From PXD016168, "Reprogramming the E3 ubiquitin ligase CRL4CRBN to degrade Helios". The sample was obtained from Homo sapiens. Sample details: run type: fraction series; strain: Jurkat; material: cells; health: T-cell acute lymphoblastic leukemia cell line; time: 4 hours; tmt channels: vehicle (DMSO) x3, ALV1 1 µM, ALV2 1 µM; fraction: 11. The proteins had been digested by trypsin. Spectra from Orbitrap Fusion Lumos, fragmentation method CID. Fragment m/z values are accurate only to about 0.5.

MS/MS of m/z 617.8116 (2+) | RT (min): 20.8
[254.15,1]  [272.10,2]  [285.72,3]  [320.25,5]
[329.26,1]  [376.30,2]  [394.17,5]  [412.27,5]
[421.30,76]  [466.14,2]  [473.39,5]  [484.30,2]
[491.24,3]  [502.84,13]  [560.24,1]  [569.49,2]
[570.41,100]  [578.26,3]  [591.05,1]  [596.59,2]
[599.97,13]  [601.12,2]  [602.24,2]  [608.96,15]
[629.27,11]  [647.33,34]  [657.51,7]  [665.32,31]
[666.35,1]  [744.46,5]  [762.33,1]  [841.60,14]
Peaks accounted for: [(320.25, "y4-H2O^2"), (376.30, "y1"), (394.17, "b3"), (412.27, "y6-H2O^2"), (421.30, "y6^2"), (473.39, "y2"), (491.24, "b4"), (502.84, "y7^2"), (560.24, "b5-H2O"), (570.41, "y3"), (578.26, "b5"), (608.96, "precursor-H2O^2"), (647.33, "b6-H2O"), (657.51, "y4"), (665.32, "b6"), (666.35, "b6 isotope"), (744.46, "y5"), (762.33, "b7"), (841.60, "y6")]
Peptide: DDYPSSPPK[+229.1629]
ID confidence: 99%
Mods: a TMT 6/10/11-plex tag on K9 | Formula: C52[13C]4H84N11[15N]O19 | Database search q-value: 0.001 | Neutral mass: 1233.609 Da